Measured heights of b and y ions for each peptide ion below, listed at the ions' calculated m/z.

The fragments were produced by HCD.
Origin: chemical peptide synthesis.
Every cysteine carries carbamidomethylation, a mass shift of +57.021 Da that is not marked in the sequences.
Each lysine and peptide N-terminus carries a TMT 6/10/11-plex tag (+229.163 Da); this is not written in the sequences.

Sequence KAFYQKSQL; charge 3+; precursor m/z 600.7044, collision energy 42
1) 132.102 (I=7) (y1)
2) 260.160 (I=5) (y2)
3) 294.218 (I=68) (b1^2)
4) 329.736 (I=91) (b2^2)
5) 347.193 (I=2) (y3)
6) 403.270 (I=100) (b3^2)
7) 484.802 (I=46) (b4^2)
8) 548.831 (I=55) (b5^2)
9) 587.428 (I=33) (b1)
10) 658.465 (I=20) (b2)
11) 704.450 (I=34) (y4)
12) 727.460 (I=6) (b6^2)
13) 770.976 (I=4) (b7^2)
14) 805.534 (I=21) (b3)
15) 832.509 (I=21) (y5)
16) 968.597 (I=13) (b4)
17) 995.572 (I=19) (y6)
18) 1096.656 (I=16) (b5)
19) 1142.641 (I=13) (y7)
20) 1213.678 (I=14) (y8)

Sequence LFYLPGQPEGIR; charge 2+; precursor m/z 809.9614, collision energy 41
1) 175.119 (I=85) (y1)
2) 288.203 (I=5) (y2)
3) 343.254 (I=100) (b1)
4) 345.224 (I=58) (y3)
5) 490.323 (I=90) (b2)
6) 571.320 (I=27) (y5)
7) 653.386 (I=81) (b3)
8) 756.400 (I=7) (y7)
9) 766.470 (I=44) (b4)
10) 853.453 (I=56) (y8)
11) 920.544 (I=6) (b6)
12) 966.537 (I=13) (y9)
13) 1048.603 (I=6) (b7)
14) 1129.600 (I=12) (y10)
15) 1276.668 (I=16) (y11)

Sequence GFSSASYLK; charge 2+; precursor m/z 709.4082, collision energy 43
1) 287.192 (I=85) (b1)
2) 376.276 (I=100) (y1)
3) 434.260 (I=43) (b2)
4) 489.360 (I=40) (y2)
5) 521.292 (I=34) (b3)
6) 608.324 (I=51) (b4)
7) 652.423 (I=16) (y3)
8) 679.361 (I=40) (b5)
9) 739.455 (I=18) (y4)
10) 766.393 (I=52) (b6)
11) 810.492 (I=7) (y5)
12) 897.524 (I=5) (y6)
13) 929.457 (I=18) (b7)
14) 984.556 (I=6) (y7)
15) 1042.541 (I=7) (b8)
16) 1131.625 (I=2) (y8)

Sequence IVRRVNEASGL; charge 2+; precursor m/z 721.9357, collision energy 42
1) 132.102 (I=51) (y1)
2) 189.123 (I=69) (y2)
3) 276.155 (I=27) (y3)
4) 343.254 (I=100) (b1)
5) 427.300 (I=49) (b5^2)
6) 442.323 (I=69) (b2)
7) 484.322 (I=43) (b6^2)
8) 548.843 (I=88) (b7^2)
9) 550.812 (I=10) (y10^2)
10) 584.362 (I=16) (b8^2)
11) 598.424 (I=22) (b3)
12) 627.878 (I=14) (b9^2)
13) 656.388 (I=33) (b10^2)
14) 845.448 (I=33) (y8)
15) 1001.549 (I=8) (y9)
16) 1100.617 (I=10) (y10)

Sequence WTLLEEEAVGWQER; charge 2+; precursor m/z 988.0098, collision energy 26
1) 175.119 (I=97) (y1)
2) 416.250 (I=91) (b1)
3) 432.220 (I=29) (y3)
4) 517.297 (I=54) (b2)
5) 630.381 (I=61) (b3)
6) 675.321 (I=100) (y5)
7) 743.465 (I=78) (b4)
8) 774.389 (I=11) (y6)
9) 845.426 (I=86) (y7)
10) 872.508 (I=75) (b5)
11) 974.469 (I=55) (y8)
12) 1001.551 (I=67) (b6)
13) 1103.512 (I=83) (y9)
14) 1130.593 (I=60) (b7)
15) 1201.630 (I=47) (b8)
16) 1232.554 (I=69) (y10)
17) 1300.699 (I=89) (b9)
18) 1345.638 (I=57) (y11)
19) 1357.720 (I=16) (b10)
20) 1458.722 (I=47) (y12)
21) 1543.799 (I=17) (b11)
22) 1559.770 (I=97) (y13)
23) 1800.901 (I=42) (b13)

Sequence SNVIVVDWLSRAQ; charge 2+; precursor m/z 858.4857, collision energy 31
1) 317.202 (I=13) (b1)
2) 374.215 (I=3) (y3)
3) 431.245 (I=17) (b2)
4) 461.247 (I=5) (y4)
5) 530.314 (I=29) (b3)
6) 574.331 (I=4) (y5)
7) 643.398 (I=30) (b4)
8) 742.466 (I=24) (b5)
9) 749.933 (I=26) (b11^2)
10) 760.410 (I=100) (y6)
11) 785.451 (I=12) (b12^2)
12) 841.534 (I=18) (b6)
13) 875.437 (I=12) (y7)
14) 956.561 (I=71) (b7)
15) 974.505 (I=14) (y8)
16) 1073.574 (I=16) (y9)
17) 1142.641 (I=7) (b8)
18) 1186.658 (I=16) (y10)
19) 1255.725 (I=4) (b9)
20) 1285.726 (I=7) (y11)
21) 1399.769 (I=7) (y12)

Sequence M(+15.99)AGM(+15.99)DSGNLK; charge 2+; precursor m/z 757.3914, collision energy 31
1) 376.276 (I=34) (y1)
2) 377.206 (I=26) (b1)
3) 448.243 (I=12) (b2)
4) 489.360 (I=10) (y2)
5) 505.264 (I=3) (b3)
6) 603.403 (I=3) (y3)
7) 660.424 (I=17) (y4)
8) 747.456 (I=100) (y5)
9) 767.327 (I=30) (b5)
10) 862.483 (I=15) (y6)
11) 1025.423 (I=3) (b8)
12) 1066.540 (I=10) (y8)
13) 1137.577 (I=17) (y9)
14) 1138.507 (I=11) (b9)

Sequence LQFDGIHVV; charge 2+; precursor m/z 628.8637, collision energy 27
1) 217.155 (I=2) (y2)
2) 343.254 (I=1) (b1)
3) 354.214 (I=12) (y3)
4) 471.313 (I=1) (b2)
5) 520.790 (I=100) (b7^2)
6) 524.319 (I=6) (y5)
7) 570.324 (I=53) (b8^2)
8) 733.408 (I=10) (b4)
9) 790.430 (I=4) (b5)
10) 903.514 (I=24) (b6)
11) 1040.573 (I=2) (b7)

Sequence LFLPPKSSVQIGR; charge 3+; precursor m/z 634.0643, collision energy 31
1) 175.119 (I=14) (y1)
2) 232.140 (I=2) (y2)
3) 343.254 (I=26) (b1)
4) 345.224 (I=2) (y3)
5) 473.283 (I=2) (y4)
6) 490.323 (I=22) (b2)
7) 572.352 (I=2) (y5)
8) 577.889 (I=8) (b6^2)
9) 600.867 (I=5) (y9^2)
10) 603.407 (I=39) (b3)
11) 621.405 (I=3) (b7^2)
12) 649.393 (I=100) (y10^2)
13) 659.383 (I=2) (y6)
14) 664.921 (I=8) (b8^2)
15) 700.460 (I=5) (b4)
16) 705.935 (I=21) (y11^2)
17) 714.455 (I=14) (b9^2)
18) 746.416 (I=5) (y7)
19) 778.484 (I=24) (b10^2)
20) 779.469 (I=43) (y12^2)
21) 835.026 (I=9) (b11^2)
22) 863.537 (I=20) (b12^2)
23) 1200.726 (I=6) (y9)
24) 1297.779 (I=13) (y10)